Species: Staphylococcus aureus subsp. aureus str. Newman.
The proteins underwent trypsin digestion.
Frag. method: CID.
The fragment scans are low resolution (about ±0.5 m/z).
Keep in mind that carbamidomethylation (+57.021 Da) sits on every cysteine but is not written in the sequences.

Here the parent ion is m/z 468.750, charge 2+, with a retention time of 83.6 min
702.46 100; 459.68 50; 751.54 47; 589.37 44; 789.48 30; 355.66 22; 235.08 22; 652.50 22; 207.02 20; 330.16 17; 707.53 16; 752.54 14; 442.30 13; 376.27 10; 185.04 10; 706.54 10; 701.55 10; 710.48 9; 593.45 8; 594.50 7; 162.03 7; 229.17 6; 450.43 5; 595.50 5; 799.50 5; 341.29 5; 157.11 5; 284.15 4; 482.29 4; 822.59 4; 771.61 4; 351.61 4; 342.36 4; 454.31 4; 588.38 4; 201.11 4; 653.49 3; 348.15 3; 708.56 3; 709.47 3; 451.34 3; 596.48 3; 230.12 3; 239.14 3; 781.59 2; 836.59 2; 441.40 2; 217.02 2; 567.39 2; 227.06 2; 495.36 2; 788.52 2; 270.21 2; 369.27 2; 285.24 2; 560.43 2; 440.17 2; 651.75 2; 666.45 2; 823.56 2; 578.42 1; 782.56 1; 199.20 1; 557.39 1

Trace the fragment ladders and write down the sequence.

Precursor neutral mass is 935.485 Da (m/z 468.750, charge state 2+).

y-ion ladder, read starting at the C-terminus, from H2O plus a proton (19.018):
y2 284.15: +265.13 = a gap that may be H + K/Q (this step gives no order)
y3 341.29: +57.14 = G
y4 442.30: +101.01 = T
y5 589.37: +147.07 = F
y6 702.46: +113.09 = L/I
y7 789.48: +87.02 = S
From: last y ion; to: whole peptide (MH+); difference: 147.01 = F

b-ion series, N-terminus onward, starting at 1.007 (a proton):
b2 235.08: +234.07 = a gap that may be A + Y, or F + S, or H + P, or M(+15.99) + S (this step gives no order)
b3 348.15: +113.07 = L/I
b4 495.36: +147.21 = F

From these steps alone: FSLFTG{265.13}. Read L as L or I.

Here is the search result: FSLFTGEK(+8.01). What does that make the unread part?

265.13 = EK(+8.01) (calculated 265.152)
The whole peptide comes to 935.484 Da, against 935.485 measured.

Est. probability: 99%
Labelled peaks: 284.15 [y2] | 341.29 [y3] | 442.30 [y4] | 589.37 [y5] | 702.46 [y6] | 789.48 [y7] | 235.08 [b2] | 348.15 [b3] | 495.36 [b4] | 330.16 [b3-H2O] | 207.02 [a2] | 459.68 [p-H2O(2+)]